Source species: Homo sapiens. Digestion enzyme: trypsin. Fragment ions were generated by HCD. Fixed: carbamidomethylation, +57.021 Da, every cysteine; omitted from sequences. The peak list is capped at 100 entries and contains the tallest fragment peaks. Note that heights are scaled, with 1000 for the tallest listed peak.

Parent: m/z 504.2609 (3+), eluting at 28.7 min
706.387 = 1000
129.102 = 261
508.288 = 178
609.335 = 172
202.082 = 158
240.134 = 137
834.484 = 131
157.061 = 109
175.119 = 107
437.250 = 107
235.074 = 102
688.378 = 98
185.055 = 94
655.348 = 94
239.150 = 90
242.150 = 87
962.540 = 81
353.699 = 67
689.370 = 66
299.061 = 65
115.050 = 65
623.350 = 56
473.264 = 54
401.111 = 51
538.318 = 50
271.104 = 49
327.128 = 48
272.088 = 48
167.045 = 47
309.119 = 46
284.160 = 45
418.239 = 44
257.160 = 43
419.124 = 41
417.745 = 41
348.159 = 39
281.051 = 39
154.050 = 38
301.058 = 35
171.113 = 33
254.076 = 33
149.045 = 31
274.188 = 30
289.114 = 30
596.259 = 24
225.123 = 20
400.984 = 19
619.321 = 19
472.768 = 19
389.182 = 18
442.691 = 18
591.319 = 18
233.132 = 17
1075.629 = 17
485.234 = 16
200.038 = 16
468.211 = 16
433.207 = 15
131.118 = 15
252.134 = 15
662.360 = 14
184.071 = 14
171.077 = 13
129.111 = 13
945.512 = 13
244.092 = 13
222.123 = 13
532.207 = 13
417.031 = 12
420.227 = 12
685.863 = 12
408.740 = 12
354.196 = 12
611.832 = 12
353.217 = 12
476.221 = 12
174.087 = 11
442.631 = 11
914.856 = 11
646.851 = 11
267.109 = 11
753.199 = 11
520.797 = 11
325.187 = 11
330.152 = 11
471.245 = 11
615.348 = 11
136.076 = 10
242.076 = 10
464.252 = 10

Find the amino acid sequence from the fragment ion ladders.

For the precursor at m/z 504.2609 in charge state 3+, the neutral mass is 1509.761 Da.

y series, C-terminal residue first, counted from water plus a proton (19.018):
y1 175.119: +156.101 = R
y2 274.188: +99.069 = V
y3 437.250: +163.062 = Y
y4 508.288: +71.038 = A
y5 609.335: +101.047 = T
y6 706.387: +97.052 = P
y7 834.484: +128.097 = K
y8 962.540: +128.056 = Q
y9 1075.629: +113.089 = L/I
The last y ion falls 435.14 short of MH+, which corresponds to residues left unassigned

The b series is read from the N-terminus and starts from a proton (1.007):
b2 202.082: +201.075 = maybe N + S; order not shown
b3 289.114: +87.032 = S

Between the cleavages of b 289.114 and y 1075.629, by the precursor mass: 147.03 = M(+15.99)

Result: {201.075}SM[+15.9949]LQKPTAYVR, incomplete where a mass is shown. Read L as L or I.

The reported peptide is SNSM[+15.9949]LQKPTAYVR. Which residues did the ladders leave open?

SN weighs 201.075, for the gap of 201.075.
Whole peptide: calculated 1509.761 Da, measured 1509.761.

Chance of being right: 99%
Identified fragments: imm. Y at 136.076 | a2 at 174.087 | y1 at 175.119 | b2-H2O at 184.071 | b2-NH3 at 185.055 | b2 at 202.082 | internal-SM[+15.9949] at 235.074 | internal-LQ at 242.150 | y2-NH3 at 257.160 | b3-H2O at 271.104 | b3-NH3 at 272.088 | y2 at 274.188 | b3 at 289.114 | internal-SM[+15.9949]L at 348.159 | y6^2 at 353.699 | internal-M[+15.9949]LQ at 389.182 | y7-H2O^2 at 408.740 | y7^2 at 417.745 | b4-NH3 at 419.124 | y3-NH3 at 420.227 | internal-PTAY at 433.207 | y3 at 437.250 | y8-H2O^2 at 472.768 | y8-NH3^2 at 473.264 | internal-SM[+15.9949]LQ at 476.221 | b5-CH4SO at 485.234 | y4 at 508.288 | b5-NH3 at 532.207 | y9^2 at 538.318 | y5-H2O at 591.319 | y5 at 609.335 | y10^2 at 611.832 | y11-CH4SO^2 at 623.350 | y11^2 at 655.348 | y6-H2O at 688.378 | y6 at 706.387 | y7 at 834.484 | y8-NH3 at 945.512 | y8 at 962.540 | y9 at 1075.629